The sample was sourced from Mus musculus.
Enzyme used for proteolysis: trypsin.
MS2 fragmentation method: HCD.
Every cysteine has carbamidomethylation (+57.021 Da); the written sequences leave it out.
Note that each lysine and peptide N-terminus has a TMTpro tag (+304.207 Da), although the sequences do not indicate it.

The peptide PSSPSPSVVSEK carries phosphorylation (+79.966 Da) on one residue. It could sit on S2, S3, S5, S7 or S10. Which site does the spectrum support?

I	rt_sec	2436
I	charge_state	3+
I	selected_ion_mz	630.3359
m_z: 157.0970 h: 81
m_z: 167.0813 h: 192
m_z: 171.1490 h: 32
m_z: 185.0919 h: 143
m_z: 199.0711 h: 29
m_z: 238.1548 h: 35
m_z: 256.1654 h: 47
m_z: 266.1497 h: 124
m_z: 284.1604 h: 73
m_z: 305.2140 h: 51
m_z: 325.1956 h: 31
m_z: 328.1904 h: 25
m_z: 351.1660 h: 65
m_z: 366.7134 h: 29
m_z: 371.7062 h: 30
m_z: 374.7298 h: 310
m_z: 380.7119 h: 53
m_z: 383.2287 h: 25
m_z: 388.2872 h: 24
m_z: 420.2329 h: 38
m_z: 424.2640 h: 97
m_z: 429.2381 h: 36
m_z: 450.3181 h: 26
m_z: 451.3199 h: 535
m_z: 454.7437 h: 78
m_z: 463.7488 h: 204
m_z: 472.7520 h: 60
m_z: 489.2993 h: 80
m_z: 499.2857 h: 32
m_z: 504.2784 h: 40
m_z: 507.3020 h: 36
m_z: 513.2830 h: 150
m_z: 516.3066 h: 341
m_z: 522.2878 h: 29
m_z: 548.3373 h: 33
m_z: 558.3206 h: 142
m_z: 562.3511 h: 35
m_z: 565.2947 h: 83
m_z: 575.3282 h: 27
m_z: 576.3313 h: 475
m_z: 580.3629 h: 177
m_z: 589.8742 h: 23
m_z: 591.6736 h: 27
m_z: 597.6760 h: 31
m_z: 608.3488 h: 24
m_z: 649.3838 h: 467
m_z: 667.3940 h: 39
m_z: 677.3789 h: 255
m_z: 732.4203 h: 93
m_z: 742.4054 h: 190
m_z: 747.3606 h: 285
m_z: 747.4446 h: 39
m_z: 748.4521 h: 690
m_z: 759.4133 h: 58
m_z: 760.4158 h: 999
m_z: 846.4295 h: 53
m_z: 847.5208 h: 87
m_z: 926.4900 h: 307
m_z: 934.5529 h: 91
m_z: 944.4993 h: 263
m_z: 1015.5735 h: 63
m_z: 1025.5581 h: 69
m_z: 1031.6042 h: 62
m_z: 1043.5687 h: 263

What is seen for y3 at 747.3606, b7 at 944.4993 and b8 at 1043.5687 fits S10 and does not fit S7. S10 accounts for y3 at 747.3606, b5 at 760.4158 and b7 at 944.4993, which S5 cannot do. b3 at 576.3313, y3 at 747.3606 and b5 at 760.4158 can be explained by S10 but not by S3. S10 is the modified position, so the peptide reads PSSPSPSVVS(ph)EK.

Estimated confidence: 99%
Peak assignments: y1 at 451.3199; y2 at 580.3629; y3 at 747.3606; y4 at 846.4295; y7(2+) at 565.2947; b2 at 489.2993; b3 at 576.3313; b5 at 760.4158; b7 at 944.4993; b8 at 1043.5687; y2-H2O at 562.3511; y3-H3PO4 at 649.3838; y3-H3PO4(2+) at 325.1956; y4-H3PO4 at 748.4521; y4-H3PO4(2+) at 374.7298; y5-H3PO4 at 847.5208; y5-H3PO4(2+) at 424.2640; y6-H3PO4 at 934.5529; y7-H3PO4 at 1031.6042; y7-H3PO4(2+) at 516.3066; y9-H3PO4(2+) at 608.3488; b3-H2O at 558.3206; b5-H2O at 742.4054; b7-H2O at 926.4900; b8-H2O at 1025.5581; a3 at 548.3373; a5 at 732.4203; a8 at 1015.5735; p-H3PO4(3+) at 597.6760; int(SP-CO) at 157.0970; int(SP-H2O) at 167.0813; int(SP) at 185.0919; int(PSV-H2O) at 266.1497; int(PSV) at 284.1604; int(PSVV) at 383.2287; whole tag at 305.2140